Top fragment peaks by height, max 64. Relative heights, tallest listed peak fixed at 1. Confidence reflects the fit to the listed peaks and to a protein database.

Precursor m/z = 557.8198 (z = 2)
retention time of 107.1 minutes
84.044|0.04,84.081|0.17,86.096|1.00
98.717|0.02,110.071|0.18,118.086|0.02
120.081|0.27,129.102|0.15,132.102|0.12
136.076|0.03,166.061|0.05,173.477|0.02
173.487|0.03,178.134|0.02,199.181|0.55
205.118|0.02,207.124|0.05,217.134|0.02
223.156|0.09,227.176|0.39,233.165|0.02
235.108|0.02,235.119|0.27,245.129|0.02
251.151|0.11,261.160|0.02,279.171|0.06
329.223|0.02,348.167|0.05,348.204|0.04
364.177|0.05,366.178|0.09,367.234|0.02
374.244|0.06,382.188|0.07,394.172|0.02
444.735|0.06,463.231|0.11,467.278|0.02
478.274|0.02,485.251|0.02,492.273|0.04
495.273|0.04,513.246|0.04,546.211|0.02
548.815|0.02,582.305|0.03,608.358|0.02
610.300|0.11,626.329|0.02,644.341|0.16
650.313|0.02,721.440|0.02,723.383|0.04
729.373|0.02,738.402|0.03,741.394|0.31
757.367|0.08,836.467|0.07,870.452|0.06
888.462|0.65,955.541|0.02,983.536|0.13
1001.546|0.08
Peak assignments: imm. L/I 86.096; y7 888.462; a2 199.181; b2 227.176; y6 741.394; imm. F 120.081; internal PH 235.119; imm. H 110.071; y5 644.341; b8 983.536; y1 132.102; internal HL 251.151; internal PHLDF 610.300; internal PHLD 463.231; internal HLD 366.178; internal HL-CO 223.156; y8 1001.546; b7 836.467; internal FPH 382.188; y2 279.171; y7²⁺ 444.735; y7-H2O 870.452; b3 374.244; internal PH-CO 207.124; internal HLDF 513.246; internal LFPH 495.273; b8²⁺ 492.273; internal PHL 348.204; y6-H2O 723.383; precursor-H2O²⁺ 548.815; internal FP-CO 217.134; b5 608.358; y5-H2O 626.329; a8 955.541; internal FP 245.129; b6 721.440; y2-H2O 261.160
Possible identities:
#1 LLFPHLDFI - 99%
Molecular formula: C57H83N11O12
Calculated mass: 1113.6223 Da
Matched intensity: 84%
Bonds covered: 8 of 8
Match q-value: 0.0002
From protein: Activity-dependent neuroprotector homeobox protein 2 (ADNP2, Q6IQ32)
Residues: 818-826
Protein's organism: Homo sapiens
Neutral mass: 1113.625 Da

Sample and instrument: Taxonomy: Homo sapiens. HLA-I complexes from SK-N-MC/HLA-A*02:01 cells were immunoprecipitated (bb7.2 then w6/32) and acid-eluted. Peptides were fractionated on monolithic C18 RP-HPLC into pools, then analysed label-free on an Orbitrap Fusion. Sample details: run type: fraction series; strain: SK-N-MC expressing HLA-A*02:01; material: cells; health: Ewing sarcoma; treatment: interferon gamma; dose: 100 IU/mL; time: 24 h; extract: HLA class I peptides (bb7.2 immunoprecipitation); fraction: 3. The peptides were measured without protease digestion. Peptides were fragmented with HCD and the spectra were recorded on Orbitrap Fusion.